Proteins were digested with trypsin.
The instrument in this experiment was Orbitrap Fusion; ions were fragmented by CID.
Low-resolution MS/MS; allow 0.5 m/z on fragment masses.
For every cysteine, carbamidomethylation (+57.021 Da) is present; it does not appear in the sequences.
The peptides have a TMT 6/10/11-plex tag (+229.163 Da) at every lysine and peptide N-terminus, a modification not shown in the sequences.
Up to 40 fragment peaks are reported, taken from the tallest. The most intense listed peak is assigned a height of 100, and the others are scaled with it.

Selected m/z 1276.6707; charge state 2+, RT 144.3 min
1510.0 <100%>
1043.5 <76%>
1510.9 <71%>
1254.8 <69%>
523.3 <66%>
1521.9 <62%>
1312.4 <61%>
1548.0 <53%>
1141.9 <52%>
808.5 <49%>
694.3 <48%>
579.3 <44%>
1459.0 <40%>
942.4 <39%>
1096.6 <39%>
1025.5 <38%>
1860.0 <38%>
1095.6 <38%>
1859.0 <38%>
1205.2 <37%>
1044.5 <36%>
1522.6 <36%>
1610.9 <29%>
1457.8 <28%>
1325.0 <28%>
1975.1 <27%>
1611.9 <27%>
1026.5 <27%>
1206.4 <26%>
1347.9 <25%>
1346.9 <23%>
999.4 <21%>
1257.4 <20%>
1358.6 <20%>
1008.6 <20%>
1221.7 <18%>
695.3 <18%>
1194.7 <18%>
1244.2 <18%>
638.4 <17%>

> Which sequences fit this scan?
YADDTFTPAFVSTVGIDFK (0.99)

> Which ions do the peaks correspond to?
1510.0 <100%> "y12"
1043.5 <76%> "b7"
1510.9 <71%> "y12 M+1"
1254.8 <69%> "?"
523.3 <66%> "y2"
1521.9 <62%> "?"
1312.4 <61%> "?"
1548.0 <53%> "?"
1141.9 <52%> "?"
808.5 <49%> "y5"
694.3 <48%> "b4"
579.3 <44%> "b3"
1459.0 <40%> "?"
942.4 <39%> "b6"
1096.6 <39%> "?"
1025.5 <38%> "b7-H2O"
1860.0 <38%> "y15 M+1"
1095.6 <38%> "y8"
1859.0 <38%> "y15"
1205.2 <37%> "?"
1044.5 <36%> "b7 M+1"
1522.6 <36%> "?"
1610.9 <29%> "y13"
1457.8 <28%> "b11"
1325.0 <28%> "?"
1975.1 <27%> "?"
1611.9 <27%> "y13 M+1"
1026.5 <27%> "b7-H2O M+1"
1206.4 <26%> "?"
1347.9 <25%> "?"
1346.9 <23%> "?"
999.4 <21%> "?"
1257.4 <20%> "?"
1358.6 <20%> "b10"
1008.6 <20%> "y7"
1221.7 <18%> "?"
695.3 <18%> "b4 M+1"
1194.7 <18%> "y9"
1244.2 <18%> "?"
638.4 <17%> "y3"

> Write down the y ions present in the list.
y2, y3, y5, y7, y8, y9, y12, y13 and y15.

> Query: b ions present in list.
b3, b4, b6, b7, b10 and b11.

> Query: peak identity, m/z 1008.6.
mz=1008.6; ion=y7; description=the last 7 residues (TVGIDFK), charge 1+